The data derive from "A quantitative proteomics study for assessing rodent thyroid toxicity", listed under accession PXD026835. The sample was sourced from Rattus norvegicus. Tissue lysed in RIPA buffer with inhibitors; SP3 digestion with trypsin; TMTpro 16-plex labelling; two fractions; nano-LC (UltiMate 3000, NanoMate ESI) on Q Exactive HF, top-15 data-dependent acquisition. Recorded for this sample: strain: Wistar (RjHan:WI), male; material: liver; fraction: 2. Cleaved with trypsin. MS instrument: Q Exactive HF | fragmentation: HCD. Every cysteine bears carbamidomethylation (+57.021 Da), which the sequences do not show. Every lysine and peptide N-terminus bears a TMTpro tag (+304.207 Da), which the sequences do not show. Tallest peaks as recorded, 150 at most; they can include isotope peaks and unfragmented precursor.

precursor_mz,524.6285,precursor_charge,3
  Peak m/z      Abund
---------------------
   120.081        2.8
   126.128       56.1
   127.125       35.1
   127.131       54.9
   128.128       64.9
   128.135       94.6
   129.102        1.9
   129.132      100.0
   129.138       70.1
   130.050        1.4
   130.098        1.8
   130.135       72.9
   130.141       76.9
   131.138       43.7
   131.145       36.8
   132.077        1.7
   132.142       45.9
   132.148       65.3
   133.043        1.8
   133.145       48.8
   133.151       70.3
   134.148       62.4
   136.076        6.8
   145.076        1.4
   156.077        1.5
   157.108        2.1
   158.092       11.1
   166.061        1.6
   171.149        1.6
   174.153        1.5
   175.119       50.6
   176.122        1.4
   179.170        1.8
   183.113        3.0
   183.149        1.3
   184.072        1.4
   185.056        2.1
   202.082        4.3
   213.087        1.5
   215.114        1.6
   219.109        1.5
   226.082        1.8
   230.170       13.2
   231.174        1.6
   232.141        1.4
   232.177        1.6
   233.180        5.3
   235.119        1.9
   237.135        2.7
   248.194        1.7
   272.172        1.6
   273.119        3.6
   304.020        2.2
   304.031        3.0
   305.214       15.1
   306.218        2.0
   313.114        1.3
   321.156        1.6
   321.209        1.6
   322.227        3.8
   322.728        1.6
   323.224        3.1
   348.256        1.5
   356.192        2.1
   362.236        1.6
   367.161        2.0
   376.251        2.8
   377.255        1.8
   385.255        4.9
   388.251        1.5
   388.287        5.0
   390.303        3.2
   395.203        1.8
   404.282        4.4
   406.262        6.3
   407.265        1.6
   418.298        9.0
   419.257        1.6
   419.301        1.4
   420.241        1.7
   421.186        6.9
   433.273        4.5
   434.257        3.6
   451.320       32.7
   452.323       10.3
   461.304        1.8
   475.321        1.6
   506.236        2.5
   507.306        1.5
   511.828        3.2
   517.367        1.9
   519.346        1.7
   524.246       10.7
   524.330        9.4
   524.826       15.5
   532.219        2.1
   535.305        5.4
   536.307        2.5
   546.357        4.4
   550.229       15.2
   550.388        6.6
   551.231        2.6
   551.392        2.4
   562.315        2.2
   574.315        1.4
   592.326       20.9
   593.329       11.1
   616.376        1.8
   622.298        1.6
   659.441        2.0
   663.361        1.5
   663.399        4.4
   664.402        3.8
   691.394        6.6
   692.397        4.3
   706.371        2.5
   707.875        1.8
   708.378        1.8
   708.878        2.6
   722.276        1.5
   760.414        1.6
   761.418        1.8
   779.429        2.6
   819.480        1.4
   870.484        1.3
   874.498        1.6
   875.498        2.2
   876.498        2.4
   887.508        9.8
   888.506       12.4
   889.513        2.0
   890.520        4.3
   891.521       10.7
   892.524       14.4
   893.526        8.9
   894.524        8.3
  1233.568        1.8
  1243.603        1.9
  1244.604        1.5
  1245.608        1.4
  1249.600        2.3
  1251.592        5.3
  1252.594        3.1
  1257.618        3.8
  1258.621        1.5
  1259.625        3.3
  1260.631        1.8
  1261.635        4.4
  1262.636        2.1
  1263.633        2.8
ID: IKGDEMDR (confidence 99%)
Modifications: only the fixed ones; Calculated monoisotopic mass: 1570.8634 Da; Bond coverage: 5 of 7; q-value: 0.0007; Organism: Rattus norvegicus; Measured neutral mass: 1570.864 Da; Residues whose order the peaks leave open: G3-D4, M6-D7
Marked peaks: y1 (175.119) | y3 (421.186) | y4 (550.229) | y6 (722.276) | b1 (418.298) | b4²⁺ (511.828) | y1-H2O (157.108) | y1-NH3 (158.092) | y2-NH3 (273.119) | y4-H2O (532.219) | a1 (390.303) | intact tag (305.214) | tag reporter (126.128) | tag reporter (127.125) | tag reporter (127.131) | tag reporter (128.128) | tag reporter (128.135) | tag reporter (129.132) | tag reporter (129.138) | tag reporter (130.135) | tag reporter (130.141) | tag reporter (131.138) | tag reporter (131.145) | tag reporter (132.142) | tag reporter (132.148) | tag reporter (133.145) | tag reporter (133.151) | tag reporter (134.148) | y1 13C (176.122) | intact tag 13C (306.218) | b1 13C (419.301) | y4 13C (551.231)